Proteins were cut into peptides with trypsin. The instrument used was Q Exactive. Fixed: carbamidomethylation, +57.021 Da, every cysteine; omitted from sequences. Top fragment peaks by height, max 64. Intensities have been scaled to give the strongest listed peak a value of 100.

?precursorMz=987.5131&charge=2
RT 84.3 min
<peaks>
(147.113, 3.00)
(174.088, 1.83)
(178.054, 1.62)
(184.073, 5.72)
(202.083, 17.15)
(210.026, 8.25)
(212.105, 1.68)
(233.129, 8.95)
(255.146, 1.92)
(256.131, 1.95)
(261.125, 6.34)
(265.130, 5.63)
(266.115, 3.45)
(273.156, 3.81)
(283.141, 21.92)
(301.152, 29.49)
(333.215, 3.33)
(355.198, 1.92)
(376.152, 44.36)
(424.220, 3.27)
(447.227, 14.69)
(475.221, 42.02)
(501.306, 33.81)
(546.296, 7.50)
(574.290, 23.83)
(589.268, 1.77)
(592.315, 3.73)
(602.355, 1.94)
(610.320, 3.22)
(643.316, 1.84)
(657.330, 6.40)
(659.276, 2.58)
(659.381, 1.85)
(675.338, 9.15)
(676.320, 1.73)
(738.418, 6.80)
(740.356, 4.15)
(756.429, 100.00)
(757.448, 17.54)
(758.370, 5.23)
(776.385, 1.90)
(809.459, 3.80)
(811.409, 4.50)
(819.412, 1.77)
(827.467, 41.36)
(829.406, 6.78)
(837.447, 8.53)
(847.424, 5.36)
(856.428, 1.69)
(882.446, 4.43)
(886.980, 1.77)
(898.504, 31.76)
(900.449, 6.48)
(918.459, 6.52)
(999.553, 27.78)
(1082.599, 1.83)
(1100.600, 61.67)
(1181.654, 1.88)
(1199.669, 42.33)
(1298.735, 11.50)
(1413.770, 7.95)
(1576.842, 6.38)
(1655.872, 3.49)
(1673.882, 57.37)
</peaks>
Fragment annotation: 147.113 -> y1 +K | 333.215 -> y3 +SV | 501.306 -> y5 +PA | 602.355 -> y6 +T | 659.381 -> y7 +G | 756.429 -> y8 +P | 827.467 -> y9 +A | 898.504 -> y10 +A | 999.553 -> y11 +T | 1100.600 -> y12 +T | 1199.669 -> y13 +V | 1298.735 -> y14 +V | 1413.770 -> y15 +D | 1576.842 -> y16 +Y | 1673.882 -> y17 +P | 837.447 -> y17++ | 886.980 -> y18++ +V | 202.083 -> b2 +NS | 301.152 -> b3 +V | 738.418 -> y8-H2O | 809.459 -> y9-H2O | 1082.599 -> y12-H2O | 1181.654 -> y13-H2O | 1655.872 -> y17-H2O | 184.073 -> b2-H2O | 283.141 -> b3-H2O | 659.276 -> b6-NH3 | 856.428 -> b8-H2O | 174.088 -> a2 | 273.156 -> a3 | 233.129 -> int(PY-CO) | 256.131 -> int(PGT) | 261.125 -> int(PY) | 355.198 -> int(PASV) | 376.152 -> int(PYD) | 424.220 -> int(PGTPA) | 447.227 -> int(SVPY) | 475.221 -> int(VPYD) | 574.290 -> int(PYDVV) | 675.338 -> int(PYDVVT)
Putative peptide: NSVPYDVVTTAAPGTPASVK
Probability: 99%
Formula: C87H140N22O30
Theoretical neutral mass: 1973.0106 Da
Share of listed intensity explained: 86%
Cleavages seen: 16 of 19
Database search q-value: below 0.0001
Residues the ladder does not order: N1-S2, P16-A17, S18-V19